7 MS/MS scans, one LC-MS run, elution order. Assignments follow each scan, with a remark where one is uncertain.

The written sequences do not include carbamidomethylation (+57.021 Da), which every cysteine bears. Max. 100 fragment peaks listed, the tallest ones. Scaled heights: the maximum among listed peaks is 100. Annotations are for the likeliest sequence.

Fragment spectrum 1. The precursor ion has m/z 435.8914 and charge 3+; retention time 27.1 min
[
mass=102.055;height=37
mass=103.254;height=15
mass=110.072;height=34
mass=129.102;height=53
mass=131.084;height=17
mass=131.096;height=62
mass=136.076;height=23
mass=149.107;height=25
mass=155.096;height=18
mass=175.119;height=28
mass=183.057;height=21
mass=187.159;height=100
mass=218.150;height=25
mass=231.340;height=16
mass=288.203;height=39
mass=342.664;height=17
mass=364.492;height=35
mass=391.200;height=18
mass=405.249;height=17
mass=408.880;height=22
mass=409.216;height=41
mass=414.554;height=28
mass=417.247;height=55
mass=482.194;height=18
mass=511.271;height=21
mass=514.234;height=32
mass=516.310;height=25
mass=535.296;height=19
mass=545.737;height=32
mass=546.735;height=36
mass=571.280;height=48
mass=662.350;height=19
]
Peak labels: 175.119 y1 +R | 288.203 y2 +I | 417.247 y3 +E | 516.310 y4 +V | 511.271 b4-H2O | 102.055 E immonium
Call: KREDNM[Oxidation]VEIR (prob. 85%)

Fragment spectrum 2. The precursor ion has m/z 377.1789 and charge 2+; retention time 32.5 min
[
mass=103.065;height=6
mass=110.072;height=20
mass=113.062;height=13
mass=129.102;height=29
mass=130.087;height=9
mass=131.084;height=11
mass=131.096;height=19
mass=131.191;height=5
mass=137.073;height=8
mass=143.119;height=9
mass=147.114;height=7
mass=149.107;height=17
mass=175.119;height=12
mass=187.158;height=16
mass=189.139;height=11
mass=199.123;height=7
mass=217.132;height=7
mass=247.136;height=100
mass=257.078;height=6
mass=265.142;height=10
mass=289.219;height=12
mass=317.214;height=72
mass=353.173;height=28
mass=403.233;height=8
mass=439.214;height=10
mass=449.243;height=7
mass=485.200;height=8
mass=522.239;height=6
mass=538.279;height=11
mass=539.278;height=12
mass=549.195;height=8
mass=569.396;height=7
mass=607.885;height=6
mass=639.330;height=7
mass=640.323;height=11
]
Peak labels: nothing assigned
Call: not identified

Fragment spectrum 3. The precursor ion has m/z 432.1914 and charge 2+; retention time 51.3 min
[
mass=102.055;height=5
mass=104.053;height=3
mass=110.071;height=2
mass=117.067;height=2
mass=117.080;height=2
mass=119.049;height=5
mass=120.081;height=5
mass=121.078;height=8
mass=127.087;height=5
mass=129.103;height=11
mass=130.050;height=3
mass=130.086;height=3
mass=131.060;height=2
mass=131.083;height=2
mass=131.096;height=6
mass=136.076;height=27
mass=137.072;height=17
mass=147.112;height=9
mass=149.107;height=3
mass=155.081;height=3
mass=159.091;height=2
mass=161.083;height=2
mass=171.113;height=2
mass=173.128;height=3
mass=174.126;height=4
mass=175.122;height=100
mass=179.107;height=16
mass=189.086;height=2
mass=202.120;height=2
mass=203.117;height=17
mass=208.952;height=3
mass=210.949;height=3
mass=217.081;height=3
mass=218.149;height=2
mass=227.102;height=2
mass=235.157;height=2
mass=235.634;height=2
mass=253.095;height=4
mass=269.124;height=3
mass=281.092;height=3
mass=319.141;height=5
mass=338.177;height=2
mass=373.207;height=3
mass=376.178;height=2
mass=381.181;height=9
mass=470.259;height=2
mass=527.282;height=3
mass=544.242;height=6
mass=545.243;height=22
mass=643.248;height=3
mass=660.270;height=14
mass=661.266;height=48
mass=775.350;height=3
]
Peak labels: nothing assigned
Call: not identified

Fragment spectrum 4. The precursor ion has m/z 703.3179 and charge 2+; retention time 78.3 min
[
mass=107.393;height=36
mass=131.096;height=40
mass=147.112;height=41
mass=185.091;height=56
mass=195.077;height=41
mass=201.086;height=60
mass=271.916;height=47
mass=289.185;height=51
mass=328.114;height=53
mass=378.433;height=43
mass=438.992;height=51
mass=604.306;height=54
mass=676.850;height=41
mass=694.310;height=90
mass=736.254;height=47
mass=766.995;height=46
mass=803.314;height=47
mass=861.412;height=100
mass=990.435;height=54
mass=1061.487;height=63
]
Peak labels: 147.112 y1 +K | 289.185 y3 +AA | 604.306 y5 +WE | 861.412 y8 +GEA | 1061.487 y10 +AE | 328.114 b3-NH3 | 694.310 precursor-H2O++ | 201.086 int AE
Call: QTDAEGEAWEAAK (prob. 95%)

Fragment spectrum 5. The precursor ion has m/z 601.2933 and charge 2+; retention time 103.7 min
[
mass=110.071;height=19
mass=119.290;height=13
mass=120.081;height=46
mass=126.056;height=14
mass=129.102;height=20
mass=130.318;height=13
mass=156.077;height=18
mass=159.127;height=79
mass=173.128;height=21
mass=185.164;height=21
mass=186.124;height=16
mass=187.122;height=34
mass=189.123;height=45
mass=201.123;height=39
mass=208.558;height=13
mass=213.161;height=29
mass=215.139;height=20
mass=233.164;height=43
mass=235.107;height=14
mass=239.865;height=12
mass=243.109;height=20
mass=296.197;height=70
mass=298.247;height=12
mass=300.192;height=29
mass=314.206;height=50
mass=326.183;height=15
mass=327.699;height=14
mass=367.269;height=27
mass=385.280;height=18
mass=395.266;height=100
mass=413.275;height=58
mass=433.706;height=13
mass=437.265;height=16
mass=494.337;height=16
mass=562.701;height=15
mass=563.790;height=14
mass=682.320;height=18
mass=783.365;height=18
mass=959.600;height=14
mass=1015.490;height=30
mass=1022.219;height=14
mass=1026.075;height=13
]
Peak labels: nothing assigned
Call: none found

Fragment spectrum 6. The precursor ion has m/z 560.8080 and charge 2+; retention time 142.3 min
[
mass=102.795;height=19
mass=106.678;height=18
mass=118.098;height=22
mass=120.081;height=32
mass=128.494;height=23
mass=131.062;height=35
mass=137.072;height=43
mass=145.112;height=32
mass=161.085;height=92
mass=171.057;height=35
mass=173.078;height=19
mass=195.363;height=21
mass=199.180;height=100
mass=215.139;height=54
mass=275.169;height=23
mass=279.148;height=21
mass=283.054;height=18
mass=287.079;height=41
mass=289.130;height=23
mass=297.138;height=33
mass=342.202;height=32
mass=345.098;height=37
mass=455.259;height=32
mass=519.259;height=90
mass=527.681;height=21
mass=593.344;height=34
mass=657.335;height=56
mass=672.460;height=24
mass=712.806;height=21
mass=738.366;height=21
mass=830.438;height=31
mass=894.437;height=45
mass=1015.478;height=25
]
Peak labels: 275.169 y2 +QK | 519.259 y4 +PM[Oxidation] | 894.437 y7 +DLF | 342.202 b3 +LLD | 455.259 y4-CH4SO | 830.438 y7-CH4SO | 199.180 a2 | 120.081 F immonium
Call: LLDLFPM[Oxidation]QK (prob. 60%)

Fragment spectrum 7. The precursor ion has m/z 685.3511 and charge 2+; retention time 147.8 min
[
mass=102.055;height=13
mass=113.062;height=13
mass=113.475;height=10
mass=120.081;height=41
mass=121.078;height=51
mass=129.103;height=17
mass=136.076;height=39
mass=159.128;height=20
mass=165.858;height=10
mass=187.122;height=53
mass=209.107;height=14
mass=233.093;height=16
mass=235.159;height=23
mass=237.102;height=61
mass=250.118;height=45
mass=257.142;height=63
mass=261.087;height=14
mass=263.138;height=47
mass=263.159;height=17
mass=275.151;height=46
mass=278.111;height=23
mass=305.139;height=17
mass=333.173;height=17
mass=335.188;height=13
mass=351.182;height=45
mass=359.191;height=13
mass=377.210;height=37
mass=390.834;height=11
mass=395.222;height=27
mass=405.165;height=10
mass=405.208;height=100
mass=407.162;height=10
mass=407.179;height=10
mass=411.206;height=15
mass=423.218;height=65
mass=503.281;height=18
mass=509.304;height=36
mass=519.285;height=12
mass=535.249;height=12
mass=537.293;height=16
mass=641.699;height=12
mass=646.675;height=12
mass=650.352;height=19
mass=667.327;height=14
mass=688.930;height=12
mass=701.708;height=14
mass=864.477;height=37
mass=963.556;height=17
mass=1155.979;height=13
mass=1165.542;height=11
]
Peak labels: 503.281 y4 | 650.352 y5 +F | 864.477 y7 +TL | 963.556 y8 +V | 278.111 b2 +NY | 407.162 b3 +E | 129.103 y1-H2O | 261.087 b2-NH3 | 250.118 a2 | 102.055 E immonium | 120.081 F immonium | 136.076 Y immonium
Call: NYEVTLFLQDK (prob. 75%)

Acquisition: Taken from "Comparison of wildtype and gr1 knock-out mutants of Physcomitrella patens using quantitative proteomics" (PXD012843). Sampled organism(s): Physcomitrium patens. Cleaved with trypsin. The peptide ions were fragmented by HCD; the mass spectrometer was Q Exactive.